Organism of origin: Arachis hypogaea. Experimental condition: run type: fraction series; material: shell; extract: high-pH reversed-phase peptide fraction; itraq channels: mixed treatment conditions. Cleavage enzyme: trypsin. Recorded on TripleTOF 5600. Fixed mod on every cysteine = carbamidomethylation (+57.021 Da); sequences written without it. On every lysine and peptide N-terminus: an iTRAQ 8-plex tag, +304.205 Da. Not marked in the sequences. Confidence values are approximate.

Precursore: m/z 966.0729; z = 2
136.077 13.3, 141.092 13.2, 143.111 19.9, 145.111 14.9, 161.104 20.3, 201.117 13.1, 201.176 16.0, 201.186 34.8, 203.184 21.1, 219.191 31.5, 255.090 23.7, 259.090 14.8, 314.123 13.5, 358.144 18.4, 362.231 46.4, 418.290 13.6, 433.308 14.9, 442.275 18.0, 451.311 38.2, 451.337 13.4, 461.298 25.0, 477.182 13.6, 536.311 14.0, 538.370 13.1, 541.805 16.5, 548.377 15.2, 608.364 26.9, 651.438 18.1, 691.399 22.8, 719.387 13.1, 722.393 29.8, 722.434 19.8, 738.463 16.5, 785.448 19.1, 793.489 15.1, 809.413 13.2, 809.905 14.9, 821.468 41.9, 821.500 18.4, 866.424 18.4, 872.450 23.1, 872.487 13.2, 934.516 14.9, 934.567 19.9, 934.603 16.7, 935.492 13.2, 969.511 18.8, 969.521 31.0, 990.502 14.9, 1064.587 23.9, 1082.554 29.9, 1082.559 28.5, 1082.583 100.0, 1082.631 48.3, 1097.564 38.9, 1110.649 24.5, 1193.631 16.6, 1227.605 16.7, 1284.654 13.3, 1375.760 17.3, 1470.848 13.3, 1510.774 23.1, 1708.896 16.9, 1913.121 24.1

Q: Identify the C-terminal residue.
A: K, that is, lysine.

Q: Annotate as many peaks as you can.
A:
362.23	b1
821.47	b5
451.31	y1
608.36	b3
461.30	b2
1110.65	y7
934.57	b6
785.45	y11^2
651.44	y3
1375.76	b10-18
738.46	y4
793.49	a5
433.31	a2
1470.85	y10

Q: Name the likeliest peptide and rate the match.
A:
1) GVFNVLMQSISK, probability 0.99

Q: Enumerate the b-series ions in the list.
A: b1, b2, b3, b5 and b6.

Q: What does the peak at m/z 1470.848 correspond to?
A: The signal at m/z 1470.848 corresponds to y10, namely the last 10 residues (FNVLMQSISK), charge 1+.

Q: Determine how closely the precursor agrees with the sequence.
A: theoretical_mz=966.0658; error=+7.3 ppm.

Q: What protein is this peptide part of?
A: Aminotransferase class I/classII large domain-containing protein (Ahy_B08g093443, A0A444Y671), residues 21 to 32 (not unique: other genes encoding it, 1).